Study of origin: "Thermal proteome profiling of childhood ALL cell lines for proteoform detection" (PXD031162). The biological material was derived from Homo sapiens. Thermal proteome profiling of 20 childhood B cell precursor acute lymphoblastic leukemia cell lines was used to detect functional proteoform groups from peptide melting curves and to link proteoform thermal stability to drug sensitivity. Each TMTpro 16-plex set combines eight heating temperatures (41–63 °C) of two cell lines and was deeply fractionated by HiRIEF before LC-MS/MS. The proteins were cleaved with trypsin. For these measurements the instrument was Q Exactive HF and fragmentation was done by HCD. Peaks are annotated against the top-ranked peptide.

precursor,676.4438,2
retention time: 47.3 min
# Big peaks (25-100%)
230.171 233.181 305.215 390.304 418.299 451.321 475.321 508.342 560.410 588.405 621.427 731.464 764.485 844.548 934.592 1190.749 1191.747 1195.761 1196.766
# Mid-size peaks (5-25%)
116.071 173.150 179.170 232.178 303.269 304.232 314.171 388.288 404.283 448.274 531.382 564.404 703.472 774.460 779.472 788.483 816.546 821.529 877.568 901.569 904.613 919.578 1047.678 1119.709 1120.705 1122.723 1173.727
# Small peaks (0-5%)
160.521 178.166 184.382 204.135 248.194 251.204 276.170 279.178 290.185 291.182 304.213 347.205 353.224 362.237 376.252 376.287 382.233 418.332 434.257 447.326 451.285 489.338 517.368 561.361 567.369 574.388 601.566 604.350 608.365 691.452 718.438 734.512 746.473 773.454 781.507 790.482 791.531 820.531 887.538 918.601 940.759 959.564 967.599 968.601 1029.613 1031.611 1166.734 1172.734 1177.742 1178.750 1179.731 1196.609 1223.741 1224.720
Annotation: 451.321 y1 +K[+304.2071] | 508.342 y2 +G | 621.427 y3 +L | 764.485 y4 +E[+14.0157] | 877.568 y5 +L | 934.592 y6 +G | 418.299 b1 +[+304.2071]-L | 475.321 b2 +G | 588.405 b3 +L | 731.464 b4 +E[+14.0157] | 844.548 b5 +L | 901.569 b6 +G | 746.473 y4-H2O | 390.304 a1 | 447.326 a2 | 560.410 a3 | 703.472 a4 | 314.171 GLE[+14.0157] internal | 305.215 tag ion
Suggested sequence: [+304.2071]-LGLE[+14.0157]LGK[+304.2071]
Probability correct: 0.90
Calculated monoisotopic mass: 1350.8732 Da
Precursor mass error: -0.1 ppm
Matched intensity: 53%
Observed mass: 1350.873 Da
Residues the ladder does not order: none